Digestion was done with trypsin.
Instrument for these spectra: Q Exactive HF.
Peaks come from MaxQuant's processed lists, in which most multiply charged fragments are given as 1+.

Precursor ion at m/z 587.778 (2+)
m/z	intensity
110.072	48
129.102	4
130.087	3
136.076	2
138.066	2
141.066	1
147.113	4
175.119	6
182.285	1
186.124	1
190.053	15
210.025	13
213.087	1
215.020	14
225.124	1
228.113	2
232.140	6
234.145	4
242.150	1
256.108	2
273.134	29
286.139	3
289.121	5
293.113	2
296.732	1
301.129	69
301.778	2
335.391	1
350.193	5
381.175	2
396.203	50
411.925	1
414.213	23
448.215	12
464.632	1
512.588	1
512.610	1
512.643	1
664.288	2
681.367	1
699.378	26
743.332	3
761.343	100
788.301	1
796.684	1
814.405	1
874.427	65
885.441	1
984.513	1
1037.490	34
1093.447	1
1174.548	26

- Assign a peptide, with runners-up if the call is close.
  HYIPTDSEGR [99%]

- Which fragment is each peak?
  110.072 imm(H), 136.076 imm(Y), 175.119 y1+, 232.140 y2+, 273.134 a2+, 301.129 b2+, 381.175 y7++, 396.203 b3-H2O+, 414.213 b3+, 448.215 y4+, 664.288 y6+, 743.332 y7-H2O+, 761.343 y7+, 874.427 y8+, 1037.490 y9+, 1174.548 p+

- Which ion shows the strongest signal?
  m/z 761.343 is identified as y7+, representing the last 7 residues (PTDSEGR), charge 1+.

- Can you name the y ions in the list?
  y1, y2, y4, y6, y7, y8 and y9.

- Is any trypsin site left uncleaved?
  None were missed.